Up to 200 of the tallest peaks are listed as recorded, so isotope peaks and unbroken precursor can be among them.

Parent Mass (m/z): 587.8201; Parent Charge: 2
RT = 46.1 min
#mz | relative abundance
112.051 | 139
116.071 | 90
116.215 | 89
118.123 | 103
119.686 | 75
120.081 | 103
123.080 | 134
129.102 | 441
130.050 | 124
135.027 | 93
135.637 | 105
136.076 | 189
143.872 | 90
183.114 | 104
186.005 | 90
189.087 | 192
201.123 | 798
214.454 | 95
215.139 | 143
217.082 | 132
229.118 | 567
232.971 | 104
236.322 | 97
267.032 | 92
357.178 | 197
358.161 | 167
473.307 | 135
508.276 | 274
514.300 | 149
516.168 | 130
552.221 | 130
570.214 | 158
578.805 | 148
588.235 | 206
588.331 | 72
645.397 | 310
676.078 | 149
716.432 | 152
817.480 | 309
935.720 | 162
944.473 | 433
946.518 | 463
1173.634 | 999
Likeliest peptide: VEETATAKNVL
Assignment confidence: 99%
Mods: none | Molecular formula: C50H87N13O19 | Calculated monoisotopic mass: 1173.6241 Da | Matched intensity: 39% | Bond coverage: 6 of 10 | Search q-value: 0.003 | Organism: Homo sapiens | Precursor neutral mass: 1173.626 Da
What each peak is:
- a2, 201.123
- b2, 229.118
- b3, 358.161
- y4, 473.307
- p-H2O++, 578.805
- y6, 645.397
- y7, 716.432
- y8, 817.480
- b9, 944.473
- y9, 946.518

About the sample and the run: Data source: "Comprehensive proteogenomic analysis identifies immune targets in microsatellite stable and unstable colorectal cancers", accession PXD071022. The sample under study is from Homo sapiens. Experimental condition: material: primary tumor tissue (colon); clinical group: colorectal adenocarcinoma; extract: HLA class I peptides (W6/32 immunoprecipitation). The analysis was done without digesting the sample with a protease. Instrument of acquisition: Orbitrap Ascend.